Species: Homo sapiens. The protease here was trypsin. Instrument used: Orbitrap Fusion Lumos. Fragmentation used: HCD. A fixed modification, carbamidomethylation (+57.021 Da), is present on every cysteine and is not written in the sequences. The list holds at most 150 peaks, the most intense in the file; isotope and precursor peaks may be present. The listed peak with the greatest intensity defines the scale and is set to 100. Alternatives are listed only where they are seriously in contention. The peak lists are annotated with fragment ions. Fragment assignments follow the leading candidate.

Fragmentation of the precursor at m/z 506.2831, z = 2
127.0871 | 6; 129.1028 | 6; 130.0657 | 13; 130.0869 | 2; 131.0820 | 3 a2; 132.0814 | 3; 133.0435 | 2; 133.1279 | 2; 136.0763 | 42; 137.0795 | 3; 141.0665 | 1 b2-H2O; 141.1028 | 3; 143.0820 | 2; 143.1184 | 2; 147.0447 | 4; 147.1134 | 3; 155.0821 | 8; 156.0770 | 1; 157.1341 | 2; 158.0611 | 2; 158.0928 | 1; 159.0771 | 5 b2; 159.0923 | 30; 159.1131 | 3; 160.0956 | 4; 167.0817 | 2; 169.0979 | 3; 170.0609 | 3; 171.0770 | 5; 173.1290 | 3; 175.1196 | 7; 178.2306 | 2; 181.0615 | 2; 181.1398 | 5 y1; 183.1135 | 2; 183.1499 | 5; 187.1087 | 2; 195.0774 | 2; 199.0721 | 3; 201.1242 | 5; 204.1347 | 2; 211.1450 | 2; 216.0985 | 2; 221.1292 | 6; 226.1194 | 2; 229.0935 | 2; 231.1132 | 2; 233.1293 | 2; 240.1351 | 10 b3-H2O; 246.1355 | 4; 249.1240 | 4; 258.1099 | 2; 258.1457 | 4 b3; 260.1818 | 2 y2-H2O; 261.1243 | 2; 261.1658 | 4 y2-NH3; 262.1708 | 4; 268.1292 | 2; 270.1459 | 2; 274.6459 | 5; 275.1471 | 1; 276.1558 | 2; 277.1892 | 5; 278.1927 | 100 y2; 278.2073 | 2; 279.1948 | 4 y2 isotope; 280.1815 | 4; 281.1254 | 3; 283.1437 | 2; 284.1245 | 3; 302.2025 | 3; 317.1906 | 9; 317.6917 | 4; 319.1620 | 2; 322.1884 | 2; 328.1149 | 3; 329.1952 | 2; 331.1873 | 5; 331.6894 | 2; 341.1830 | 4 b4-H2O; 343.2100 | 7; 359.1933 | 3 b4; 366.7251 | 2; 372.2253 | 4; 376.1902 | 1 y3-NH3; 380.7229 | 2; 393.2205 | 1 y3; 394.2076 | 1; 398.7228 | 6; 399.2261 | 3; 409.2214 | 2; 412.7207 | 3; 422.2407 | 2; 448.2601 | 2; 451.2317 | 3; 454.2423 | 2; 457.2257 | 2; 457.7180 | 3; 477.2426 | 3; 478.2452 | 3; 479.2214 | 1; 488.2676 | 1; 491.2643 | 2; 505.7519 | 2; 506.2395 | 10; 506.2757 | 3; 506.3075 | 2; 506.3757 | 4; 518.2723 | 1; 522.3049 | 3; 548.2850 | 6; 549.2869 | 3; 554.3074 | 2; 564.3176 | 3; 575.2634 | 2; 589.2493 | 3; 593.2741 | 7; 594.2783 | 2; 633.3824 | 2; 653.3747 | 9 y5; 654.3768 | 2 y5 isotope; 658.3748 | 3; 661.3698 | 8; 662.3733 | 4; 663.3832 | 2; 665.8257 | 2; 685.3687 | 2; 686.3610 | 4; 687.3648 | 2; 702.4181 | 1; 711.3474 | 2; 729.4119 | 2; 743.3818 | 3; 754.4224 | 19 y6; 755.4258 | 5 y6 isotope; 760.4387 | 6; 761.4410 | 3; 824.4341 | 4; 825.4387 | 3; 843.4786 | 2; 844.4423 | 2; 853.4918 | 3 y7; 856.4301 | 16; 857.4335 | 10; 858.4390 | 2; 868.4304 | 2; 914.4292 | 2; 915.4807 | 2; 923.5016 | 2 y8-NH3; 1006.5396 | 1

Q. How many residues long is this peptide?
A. A total of 9 residues.

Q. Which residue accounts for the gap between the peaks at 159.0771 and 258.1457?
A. The spacing comes out at 99.0686. That corresponds to valine (V), residue mass 99.0684.

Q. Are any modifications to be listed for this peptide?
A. Yes. Modification list: a heavy SILAC label on R9.

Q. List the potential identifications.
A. ASVTFLDPR[+6.0201] (99%)

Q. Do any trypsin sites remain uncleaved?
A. No.

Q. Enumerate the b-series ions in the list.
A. b2, b3 and b4.

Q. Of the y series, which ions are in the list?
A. y1, y2, y3, y5, y6 and y7.